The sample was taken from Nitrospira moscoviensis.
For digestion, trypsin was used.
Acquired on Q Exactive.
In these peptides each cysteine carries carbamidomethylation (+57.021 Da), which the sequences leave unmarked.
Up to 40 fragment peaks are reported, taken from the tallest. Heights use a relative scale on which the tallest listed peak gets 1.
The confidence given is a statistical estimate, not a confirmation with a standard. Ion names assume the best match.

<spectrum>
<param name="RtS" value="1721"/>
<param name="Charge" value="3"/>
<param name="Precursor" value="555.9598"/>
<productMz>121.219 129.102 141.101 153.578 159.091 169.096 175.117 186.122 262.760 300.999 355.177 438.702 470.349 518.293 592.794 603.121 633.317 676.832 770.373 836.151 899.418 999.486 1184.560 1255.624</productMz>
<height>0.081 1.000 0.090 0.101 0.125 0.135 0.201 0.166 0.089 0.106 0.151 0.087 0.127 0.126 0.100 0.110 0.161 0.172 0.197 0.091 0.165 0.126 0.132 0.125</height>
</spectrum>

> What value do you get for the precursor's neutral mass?
The m/z less the proton mass (1.00728), all multiplied by 3, is 1664.858 Da.

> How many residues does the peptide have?
14 residues long.

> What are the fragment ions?
y1+ = 175.117 | y4+ = 518.293 | y5+ = 633.317 | y6+ = 770.373 | y7+ = 899.418 | y9+ = 1184.560 | y9++ = 592.794 | y10+ = 1255.624 | y11++ = 676.832 | b2+ = 186.122 | b2-NH3+ = 169.096 | PAW internal = 355.177 | imm. W = 159.091

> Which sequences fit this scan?
GKKPAWVEHDLTER
Posterior probability: 99%
Runners-up: n/a